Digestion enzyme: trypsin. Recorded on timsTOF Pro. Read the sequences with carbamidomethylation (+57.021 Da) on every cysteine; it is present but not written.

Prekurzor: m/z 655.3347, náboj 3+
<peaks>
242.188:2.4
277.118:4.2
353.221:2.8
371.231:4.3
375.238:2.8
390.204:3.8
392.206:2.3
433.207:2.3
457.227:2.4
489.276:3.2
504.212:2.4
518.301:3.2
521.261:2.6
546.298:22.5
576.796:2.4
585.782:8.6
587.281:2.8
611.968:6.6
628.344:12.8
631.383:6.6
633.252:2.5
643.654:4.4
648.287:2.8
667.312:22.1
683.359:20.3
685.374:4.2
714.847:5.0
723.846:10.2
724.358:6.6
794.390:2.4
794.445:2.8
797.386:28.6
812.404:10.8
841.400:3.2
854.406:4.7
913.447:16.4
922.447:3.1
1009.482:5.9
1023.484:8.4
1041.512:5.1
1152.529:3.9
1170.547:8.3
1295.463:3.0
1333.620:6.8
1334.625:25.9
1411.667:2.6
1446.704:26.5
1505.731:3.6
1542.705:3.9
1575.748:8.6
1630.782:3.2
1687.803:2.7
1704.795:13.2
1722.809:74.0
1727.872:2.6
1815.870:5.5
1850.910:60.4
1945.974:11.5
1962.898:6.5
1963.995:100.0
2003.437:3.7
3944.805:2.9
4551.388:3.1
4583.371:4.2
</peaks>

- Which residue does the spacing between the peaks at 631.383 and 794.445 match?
  The spacing comes out at 163.062. That corresponds to tyrosine (Y), residue mass 163.063.

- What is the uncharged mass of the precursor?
  1962.982 Da [(m/z − 1.00728) × 3].

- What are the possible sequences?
  LKEFLYEQTEHGNISR - 0.99

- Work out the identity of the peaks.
  1964.00: prec | 1722.81: y14 | 1850.91: y15 | 797.39: y13^2 | 1446.70: y12 | 546.30: y5 | 667.31: y11^2 | 683.36: y6 | 913.45: y8 | 1704.80: y14-H2O | 812.40: y7 | 723.85: y12^2 | 585.78: y10^2 | 1575.75: y13-H2O | 1023.48: y9-H2O | 1170.55: y10 | 1333.62: y11 | 631.38: b5 | 1041.51: y9 | 714.85: y12-H2O^2 | 371.23: b3 | 277.12: EF internal | 1152.53: y10-H2O | 390.20: EFL internal | 489.28: y4 | 518.30: b4 | 353.22: b3-H2O | 375.24: y3 | 794.45: b6 | 521.26: y9^2 | 242.19: b2 | 457.23: y8^2 | 576.80: b9^2 | 794.39: y7-H2O

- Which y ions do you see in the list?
  y3, y4, y5, y6, y7, y8, y9, y10, y11, y12, y13, y14 and y15.

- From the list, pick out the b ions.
  b2, b3, b4, b5, b6 and b9.

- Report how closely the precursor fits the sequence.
  Since the calculated m/z is 655.3339, the error works out to +1.2 ppm.

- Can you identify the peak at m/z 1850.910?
  Ion y15 is the peak at m/z 1850.910: the last 15 residues (KEFLYEQTEHGNISR), charge 1+.